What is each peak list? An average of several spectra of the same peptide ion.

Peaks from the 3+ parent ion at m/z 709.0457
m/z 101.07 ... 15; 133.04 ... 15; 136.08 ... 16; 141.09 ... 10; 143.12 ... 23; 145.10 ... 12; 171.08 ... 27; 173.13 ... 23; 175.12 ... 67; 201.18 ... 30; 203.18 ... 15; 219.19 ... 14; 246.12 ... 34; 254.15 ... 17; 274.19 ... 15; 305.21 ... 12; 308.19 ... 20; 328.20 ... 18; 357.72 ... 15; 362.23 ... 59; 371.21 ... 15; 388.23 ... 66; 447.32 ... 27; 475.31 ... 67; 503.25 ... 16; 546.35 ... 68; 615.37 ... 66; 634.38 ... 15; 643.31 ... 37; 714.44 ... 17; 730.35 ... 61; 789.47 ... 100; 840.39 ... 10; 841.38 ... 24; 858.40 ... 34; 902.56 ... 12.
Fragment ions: 175.12 (y1), 274.19 (y2), 388.23 (y3), 503.25 (y4), 362.23 (b1), 475.31 (b2), 546.35 (b3), 789.47 (b6), 902.56 (b7), 371.21 (y3-NH3), 643.31 (y6-CH4SO), 730.35 (y7-CH4SO), 858.40 (y8-CH4SO), 615.37 (b4-H2O), 714.44 (b5-H2O), 447.32 (a2), 101.07 (Imm-Q), 305.21 (tag ion)
Proposed peptides: {"(itraq8)-GLASVGLTSLQSGM(ox)DNVR": "confident"}
PTMs: an iTRAQ 8-plex tag on the N-terminus and oxidation on M14
Calculated mass: 2124.1152 Da
Backbone bonds with an ion: 9 of 17
From protein: Ferredoxin--nitrite reductase, chloroplastic (NIR1, Q39161)
Position in protein: 185-202
Protein's organism: Arabidopsis thaliana
Order not fixed by the main ion series: S4-G6, T8-M14

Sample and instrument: Origin (species): Arabidopsis thaliana. Frag. method: HCD.